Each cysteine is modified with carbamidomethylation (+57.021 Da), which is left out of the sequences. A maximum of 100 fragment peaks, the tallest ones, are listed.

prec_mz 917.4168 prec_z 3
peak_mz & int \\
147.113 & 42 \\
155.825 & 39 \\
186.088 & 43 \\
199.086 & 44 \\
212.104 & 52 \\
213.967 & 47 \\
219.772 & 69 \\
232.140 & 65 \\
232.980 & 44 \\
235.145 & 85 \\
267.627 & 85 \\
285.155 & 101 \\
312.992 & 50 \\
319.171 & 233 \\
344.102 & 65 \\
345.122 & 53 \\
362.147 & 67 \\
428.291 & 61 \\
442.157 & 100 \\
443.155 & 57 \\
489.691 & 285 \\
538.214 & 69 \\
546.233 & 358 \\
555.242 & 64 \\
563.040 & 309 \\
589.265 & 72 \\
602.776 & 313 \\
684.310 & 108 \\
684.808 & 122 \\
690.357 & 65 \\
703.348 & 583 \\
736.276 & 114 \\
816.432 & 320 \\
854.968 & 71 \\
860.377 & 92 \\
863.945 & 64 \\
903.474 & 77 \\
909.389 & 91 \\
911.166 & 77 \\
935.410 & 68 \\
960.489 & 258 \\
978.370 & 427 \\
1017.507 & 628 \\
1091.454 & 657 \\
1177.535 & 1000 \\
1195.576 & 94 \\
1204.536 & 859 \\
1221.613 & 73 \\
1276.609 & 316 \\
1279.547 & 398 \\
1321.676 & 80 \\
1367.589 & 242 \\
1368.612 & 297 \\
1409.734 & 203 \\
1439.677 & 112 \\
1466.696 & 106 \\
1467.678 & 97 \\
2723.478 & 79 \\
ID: [+42.0106]-CSHGMVEANGLIYVCGGSLGNNVSGR
Assignment confidence: 0.90
Theoretical neutral mass: 2749.2371 Da; Backbone bonds with an ion: 10 of 25; Protein match: Kelch-like protein 7 (KLHL7, Q8IXQ5); Position in protein: 421-446; Precursor neutral mass: 2749.229 Da
Identified fragments: 232.140 is y2, 319.171 is y3, 703.348 is y7, 816.432 is y8, 903.474 is y9, 960.489 is y10, 1017.507 is y11, 1177.535 is y12, 589.265 is y12^2, 1276.609 is y13, 1439.677 is y14, 1279.547 is b25-H2O^2, 285.155 is internal-NGL

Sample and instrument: Sample origin: Homo sapiens. The digest was prepared with trypsin. Fragment ions were generated by HCD.